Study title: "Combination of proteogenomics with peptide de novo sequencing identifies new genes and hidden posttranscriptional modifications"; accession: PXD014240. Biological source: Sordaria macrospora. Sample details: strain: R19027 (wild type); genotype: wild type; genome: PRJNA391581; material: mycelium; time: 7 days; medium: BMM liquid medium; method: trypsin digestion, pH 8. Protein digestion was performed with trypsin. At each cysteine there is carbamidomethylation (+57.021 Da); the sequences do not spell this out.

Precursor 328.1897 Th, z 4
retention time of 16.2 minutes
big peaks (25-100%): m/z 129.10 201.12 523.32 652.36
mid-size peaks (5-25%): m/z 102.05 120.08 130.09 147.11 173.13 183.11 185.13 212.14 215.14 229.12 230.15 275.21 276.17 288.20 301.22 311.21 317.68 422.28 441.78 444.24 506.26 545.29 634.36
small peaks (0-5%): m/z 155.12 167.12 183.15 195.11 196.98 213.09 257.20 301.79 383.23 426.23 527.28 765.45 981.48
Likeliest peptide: TKVTDIETFKK (confidence 95%)
Modifications: none
Chemical formula: C59H100N14O19
Share of listed intensity explained: 85%
Source protein: Elongation factor Tu (SMACR_02588, A0A8S8ZRP3)
Position in protein: 345-355
Annotated peaks: {"y1": 147.11, "y2": 275.21, "y3": 422.28, "y4": 523.32, "y5": 652.36, "y6": 765.45, "y6^2": 383.23, "b2": 230.15, "b5": 545.29, "y1-H2O": 129.10, "y1-NH3": 130.09, "y2-H2O": 257.20, "y5-H2O": 634.36, "y5-H2O^2": 317.68, "b2-H2O": 212.14, "b3-H2O": 311.21, "b5-H2O": 527.28, "a3": 301.22, "internal-VT-CO": 173.13, "internal-VT-H2O": 183.11, "internal-VT": 201.12, "internal-DI": 229.12, "internal-FK": 276.17, "internal-KVTD": 444.24, "internal-ETFK": 506.26, "imm(F)": 120.08}